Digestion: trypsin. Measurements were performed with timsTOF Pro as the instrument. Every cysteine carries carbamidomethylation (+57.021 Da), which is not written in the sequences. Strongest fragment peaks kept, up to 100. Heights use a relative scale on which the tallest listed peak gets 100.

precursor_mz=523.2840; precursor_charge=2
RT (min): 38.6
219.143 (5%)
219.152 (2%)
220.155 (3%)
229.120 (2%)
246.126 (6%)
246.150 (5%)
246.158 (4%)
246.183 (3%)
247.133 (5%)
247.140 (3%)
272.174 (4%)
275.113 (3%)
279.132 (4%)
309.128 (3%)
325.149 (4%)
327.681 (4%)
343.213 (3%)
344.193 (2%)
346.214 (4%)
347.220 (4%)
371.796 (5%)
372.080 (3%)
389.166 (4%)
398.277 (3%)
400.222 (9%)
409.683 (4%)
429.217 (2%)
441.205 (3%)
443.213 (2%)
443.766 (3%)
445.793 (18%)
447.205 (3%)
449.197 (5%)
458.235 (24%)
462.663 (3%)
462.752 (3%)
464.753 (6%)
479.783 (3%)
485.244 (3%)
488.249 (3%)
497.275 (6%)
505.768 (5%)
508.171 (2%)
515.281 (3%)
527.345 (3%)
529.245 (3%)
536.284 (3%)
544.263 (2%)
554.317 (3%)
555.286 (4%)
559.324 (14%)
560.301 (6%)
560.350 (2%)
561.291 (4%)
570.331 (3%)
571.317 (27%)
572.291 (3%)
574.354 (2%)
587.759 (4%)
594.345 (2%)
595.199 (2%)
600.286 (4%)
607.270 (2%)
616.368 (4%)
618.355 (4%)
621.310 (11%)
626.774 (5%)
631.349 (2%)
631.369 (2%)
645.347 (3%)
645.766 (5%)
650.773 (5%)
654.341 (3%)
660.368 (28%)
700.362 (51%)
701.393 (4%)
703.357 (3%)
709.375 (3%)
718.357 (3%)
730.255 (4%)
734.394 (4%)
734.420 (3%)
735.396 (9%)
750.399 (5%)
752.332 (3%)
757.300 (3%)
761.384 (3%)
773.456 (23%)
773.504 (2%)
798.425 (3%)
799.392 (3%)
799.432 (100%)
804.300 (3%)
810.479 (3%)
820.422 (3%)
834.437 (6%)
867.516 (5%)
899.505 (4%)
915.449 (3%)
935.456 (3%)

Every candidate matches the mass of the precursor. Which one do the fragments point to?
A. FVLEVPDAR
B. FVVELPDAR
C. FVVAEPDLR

Answer: B, FVVELPDAR. In terms of matched b and y ions, the counts are 5 for A, 8 for B and 5 for C.

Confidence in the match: near certain
Interpreted peaks: 219.152 = a2+ | 246.158 = y2+ | 247.140 = b2+ | 346.214 = b3+ | 400.222 = y7++ | 441.205 = y4-NH3+ | 458.235 = y4+ | 570.331 = b5-H2O+ | 571.317 = y5+ | 700.362 = y6+ | 799.432 = y7+